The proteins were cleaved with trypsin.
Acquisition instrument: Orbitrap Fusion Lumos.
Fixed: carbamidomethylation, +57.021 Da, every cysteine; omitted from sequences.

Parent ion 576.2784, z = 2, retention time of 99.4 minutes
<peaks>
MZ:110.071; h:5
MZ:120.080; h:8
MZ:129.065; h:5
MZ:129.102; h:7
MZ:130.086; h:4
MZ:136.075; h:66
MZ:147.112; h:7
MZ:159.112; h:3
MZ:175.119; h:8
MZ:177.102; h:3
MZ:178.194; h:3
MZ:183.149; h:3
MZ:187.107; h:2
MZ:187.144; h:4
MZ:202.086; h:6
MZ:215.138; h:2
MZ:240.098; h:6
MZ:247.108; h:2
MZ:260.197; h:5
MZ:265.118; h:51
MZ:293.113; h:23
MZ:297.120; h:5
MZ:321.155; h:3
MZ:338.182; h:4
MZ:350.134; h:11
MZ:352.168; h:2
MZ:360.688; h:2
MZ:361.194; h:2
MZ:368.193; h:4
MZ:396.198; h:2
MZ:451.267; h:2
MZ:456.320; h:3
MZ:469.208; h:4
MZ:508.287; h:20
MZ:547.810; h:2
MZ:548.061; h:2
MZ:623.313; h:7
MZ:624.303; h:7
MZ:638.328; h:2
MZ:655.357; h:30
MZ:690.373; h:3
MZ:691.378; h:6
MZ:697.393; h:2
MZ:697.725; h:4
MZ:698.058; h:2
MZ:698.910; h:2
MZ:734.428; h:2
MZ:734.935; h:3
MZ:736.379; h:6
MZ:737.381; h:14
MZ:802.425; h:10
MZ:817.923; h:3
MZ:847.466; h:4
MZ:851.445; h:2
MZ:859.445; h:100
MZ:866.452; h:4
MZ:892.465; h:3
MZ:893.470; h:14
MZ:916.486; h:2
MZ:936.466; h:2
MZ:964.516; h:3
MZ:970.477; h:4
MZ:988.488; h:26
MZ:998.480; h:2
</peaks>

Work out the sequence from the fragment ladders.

For precursor m/z 576.2784 and charge 2+: neutral mass 1150.542 Da.

Start at 19.018 (water plus a proton) and follow the y series from the C-terminus:
y1 175.119: +156.101 = R
y2 338.182: +163.063 = Y
y3 451.267: +113.085 = L/I
y4 508.287: +57.020 = G
y5 655.357: +147.070 = F
y6 802.425: +147.068 = F
y7 859.445: +57.020 = G
y8 988.488: +129.043 = E
Last y ion to MH+: 163.06 = Y

b series, reading in from the N-terminus, initial value a proton (1.007):
b2 293.113: +292.106 = a gap (could be E + Y, in either order)
b3 350.134: +57.021 = G

The matched peptide is YEGFFGLYR, calculated mass 1150.545 Da. The masses do not tell L from I, so that choice is not read from the ladders.

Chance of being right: 0.99
Interpreted peaks: 120.08 = immonium F, 136.08 = immonium Y, 175.12 = y1, 265.12 = a2, 293.11 = b2, 321.16 = y2-NH3, 338.18 = y2, 350.13 = b3, 352.17 = internal GFF, 451.27 = y3, 508.29 = y4, 638.33 = y5-NH3, 655.36 = y5, 802.43 = y6, 859.45 = y7, 970.48 = y8-H2O, 988.49 = y8